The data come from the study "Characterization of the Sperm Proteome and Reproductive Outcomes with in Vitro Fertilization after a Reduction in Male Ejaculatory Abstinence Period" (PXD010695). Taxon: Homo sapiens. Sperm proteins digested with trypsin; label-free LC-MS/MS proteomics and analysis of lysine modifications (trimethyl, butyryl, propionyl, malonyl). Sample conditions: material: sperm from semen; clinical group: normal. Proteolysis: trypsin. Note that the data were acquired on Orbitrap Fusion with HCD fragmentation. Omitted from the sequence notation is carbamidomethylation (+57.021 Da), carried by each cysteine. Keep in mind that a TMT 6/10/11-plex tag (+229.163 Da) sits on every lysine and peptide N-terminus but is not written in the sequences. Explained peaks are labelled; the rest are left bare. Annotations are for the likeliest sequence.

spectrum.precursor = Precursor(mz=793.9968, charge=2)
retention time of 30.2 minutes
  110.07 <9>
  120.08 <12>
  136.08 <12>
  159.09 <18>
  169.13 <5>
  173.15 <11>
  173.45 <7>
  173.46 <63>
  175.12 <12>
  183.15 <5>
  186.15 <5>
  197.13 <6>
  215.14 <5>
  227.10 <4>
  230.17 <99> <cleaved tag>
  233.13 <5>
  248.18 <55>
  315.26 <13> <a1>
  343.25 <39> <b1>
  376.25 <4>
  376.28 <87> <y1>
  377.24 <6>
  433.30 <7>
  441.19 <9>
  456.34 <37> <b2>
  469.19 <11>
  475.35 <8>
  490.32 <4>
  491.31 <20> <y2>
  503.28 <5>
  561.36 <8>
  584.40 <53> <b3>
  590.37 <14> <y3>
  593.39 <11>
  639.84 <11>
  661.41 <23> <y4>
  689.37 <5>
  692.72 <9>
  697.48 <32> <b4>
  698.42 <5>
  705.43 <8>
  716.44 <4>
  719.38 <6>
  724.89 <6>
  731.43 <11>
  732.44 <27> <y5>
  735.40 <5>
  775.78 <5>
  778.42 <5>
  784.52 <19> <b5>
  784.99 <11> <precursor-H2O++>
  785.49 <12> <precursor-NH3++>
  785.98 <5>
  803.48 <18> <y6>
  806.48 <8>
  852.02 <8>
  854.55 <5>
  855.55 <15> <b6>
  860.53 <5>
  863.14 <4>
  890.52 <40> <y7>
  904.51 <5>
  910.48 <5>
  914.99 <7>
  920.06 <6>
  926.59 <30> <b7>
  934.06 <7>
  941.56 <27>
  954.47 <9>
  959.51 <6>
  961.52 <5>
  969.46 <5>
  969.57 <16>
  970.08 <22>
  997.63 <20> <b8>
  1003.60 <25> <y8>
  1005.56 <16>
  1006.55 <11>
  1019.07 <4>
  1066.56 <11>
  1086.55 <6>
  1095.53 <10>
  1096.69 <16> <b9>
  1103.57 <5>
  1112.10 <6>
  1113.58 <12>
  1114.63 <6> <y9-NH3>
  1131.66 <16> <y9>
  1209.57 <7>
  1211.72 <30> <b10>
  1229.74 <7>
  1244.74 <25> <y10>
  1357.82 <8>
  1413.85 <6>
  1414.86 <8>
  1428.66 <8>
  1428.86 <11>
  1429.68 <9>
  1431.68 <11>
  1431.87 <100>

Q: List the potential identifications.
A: LLQLSAAAVDK
Match probability: 99%
Competing matches: none in contention

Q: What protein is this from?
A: A-kinase anchor protein 3 (AKAP3, O75969), residues 803 to 813.